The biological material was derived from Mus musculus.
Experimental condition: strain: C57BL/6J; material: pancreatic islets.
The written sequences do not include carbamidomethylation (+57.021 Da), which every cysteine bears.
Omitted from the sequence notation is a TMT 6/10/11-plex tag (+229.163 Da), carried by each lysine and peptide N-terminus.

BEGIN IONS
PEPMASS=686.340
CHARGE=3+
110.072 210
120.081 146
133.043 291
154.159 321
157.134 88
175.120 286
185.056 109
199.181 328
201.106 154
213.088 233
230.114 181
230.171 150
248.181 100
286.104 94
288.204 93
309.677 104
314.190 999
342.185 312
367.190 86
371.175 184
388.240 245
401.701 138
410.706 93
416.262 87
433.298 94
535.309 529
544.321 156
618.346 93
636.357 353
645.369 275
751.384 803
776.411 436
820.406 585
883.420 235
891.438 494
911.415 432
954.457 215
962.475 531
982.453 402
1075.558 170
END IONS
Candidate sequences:
1) GTFTDCALAN[+0.9840]MTQQIR: 99%
Calculated mass: 2055.9921 Da
Cleavages seen: 14 of 15
From protein: Collagen alpha-2(VI) chain (Col6a2, Q02788)
Protein positions: 146-161
Organism: Mus musculus
Precursor neutral mass: 2055.998 Da
Marked peaks:
y1 +R	175.120
y2 +I	288.204
y3 +Q	416.262
y4 +Q	544.321
y5 +T	645.369
y6 +M	776.411
y7 +N[+0.9840]	891.438
y8 +A	962.475
y9 +L	1075.558
b2 +GT	388.240
b3 +F	535.309
b4 +T	636.357
b5 +D	751.384
b6 +C	911.415
b7 +A	982.453
b4-H2O	618.346
a6	883.420
a7	954.457
internal TQ	230.114
F immonium	120.081
C(cam) immonium	133.043
tag ion	230.171